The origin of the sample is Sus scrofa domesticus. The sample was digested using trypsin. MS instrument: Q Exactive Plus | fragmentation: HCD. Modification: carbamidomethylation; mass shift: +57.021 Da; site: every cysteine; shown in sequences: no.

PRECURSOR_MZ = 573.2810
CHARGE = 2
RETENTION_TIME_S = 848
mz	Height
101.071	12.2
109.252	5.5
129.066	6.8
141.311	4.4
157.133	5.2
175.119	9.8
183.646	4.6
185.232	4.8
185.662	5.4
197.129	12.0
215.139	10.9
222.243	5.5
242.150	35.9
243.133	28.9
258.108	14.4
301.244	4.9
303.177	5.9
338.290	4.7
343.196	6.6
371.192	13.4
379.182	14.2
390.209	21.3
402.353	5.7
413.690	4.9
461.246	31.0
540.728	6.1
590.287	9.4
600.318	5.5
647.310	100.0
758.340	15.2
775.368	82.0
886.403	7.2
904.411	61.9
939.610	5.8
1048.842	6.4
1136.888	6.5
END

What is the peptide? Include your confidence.
GALEQGEASQR
P(correct): 0.99

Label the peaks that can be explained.
* 647.31 = y6
* 775.37 = y7
* 904.41 = y8
* 242.15 = b3
* 461.25 = y4
* 243.13 = int. LE
* 390.21 = y3
* 758.34 = y7-NH3
* 258.11 = int. EQ
* 379.18 = y7-H2O++
* 371.19 = b4
* 101.07 = a2
* 215.14 = int. LE-CO
* 175.12 = y1
* 590.29 = y5
* 886.40 = y8-H2O
* 129.07 = b2
* 343.20 = a4
* 303.18 = y2

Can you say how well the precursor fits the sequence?
Theoretical m/z 573.2809; mass error +0.2 ppm.

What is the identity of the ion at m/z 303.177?
Assignment for m/z 303.177: y2, i.e. the last 2 residues (QR), charge 1+.

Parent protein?
Pre-B-cell leukemia homeobox interacting protein 1 (PBXIP1, A0A0B8RTE0), residues 321 to 331.

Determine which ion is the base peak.
m/z 647.310 is identified as y6, representing the last 6 residues (GEASQR), charge 1+.